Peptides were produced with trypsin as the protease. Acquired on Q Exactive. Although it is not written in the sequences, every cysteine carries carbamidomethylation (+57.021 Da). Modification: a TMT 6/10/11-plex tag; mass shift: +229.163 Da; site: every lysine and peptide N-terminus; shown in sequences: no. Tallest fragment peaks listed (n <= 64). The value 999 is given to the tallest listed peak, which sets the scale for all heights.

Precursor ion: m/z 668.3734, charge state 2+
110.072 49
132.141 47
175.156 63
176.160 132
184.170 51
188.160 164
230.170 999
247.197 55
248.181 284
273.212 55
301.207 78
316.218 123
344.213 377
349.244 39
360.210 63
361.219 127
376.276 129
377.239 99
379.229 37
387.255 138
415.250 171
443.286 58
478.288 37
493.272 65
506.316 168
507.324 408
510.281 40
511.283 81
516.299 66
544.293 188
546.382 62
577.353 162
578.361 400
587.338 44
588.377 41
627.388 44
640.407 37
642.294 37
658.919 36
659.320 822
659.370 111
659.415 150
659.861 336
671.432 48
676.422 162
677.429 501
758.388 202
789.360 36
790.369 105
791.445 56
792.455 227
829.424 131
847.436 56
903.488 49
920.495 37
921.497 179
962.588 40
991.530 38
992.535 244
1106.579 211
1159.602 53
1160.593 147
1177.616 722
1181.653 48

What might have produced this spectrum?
{"NAEWETK": 0.90}

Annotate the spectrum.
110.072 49 ?
132.141 47 ?
175.156 63 ?
176.160 132 ?
184.170 51 ?
188.160 164 ?
230.170 999 tag ion
247.197 55 ?
248.181 284 ?
273.212 55 ?
301.207 78 ?
316.218 123 a1
344.213 377 b1
349.244 39 ?
360.210 63 ?
361.219 127 ?
376.276 129 y1
377.239 99 ?
379.229 37 ?
387.255 138 a2
415.250 171 b2
443.286 58 ?
478.288 37 ?
493.272 65 ?
506.316 168 ?
507.324 408 ?
510.281 40 ?
511.283 81 ?
516.299 66 a3
544.293 188 b3
546.382 62 ?
577.353 162 ?
578.361 400 ?
587.338 44 ?
588.377 41 ?
627.388 44 ?
640.407 37 ?
642.294 37 ?
658.919 36 ?
659.320 822 ?
659.370 111 precursor-H2O(2+)
659.415 150 ?
659.861 336 precursor-NH3(2+)
671.432 48 ?
676.422 162 ?
677.429 501 ?
758.388 202 ?
789.360 36 ?
790.369 105 ?
791.445 56 ?
792.455 227 ?
829.424 131 ?
847.436 56 ?
903.488 49 ?
920.495 37 ?
921.497 179 y5
962.588 40 ?
991.530 38 ?
992.535 244 ?
1106.579 211 ?
1159.602 53 ?
1160.593 147 ?
1177.616 722 ?
1181.653 48 ?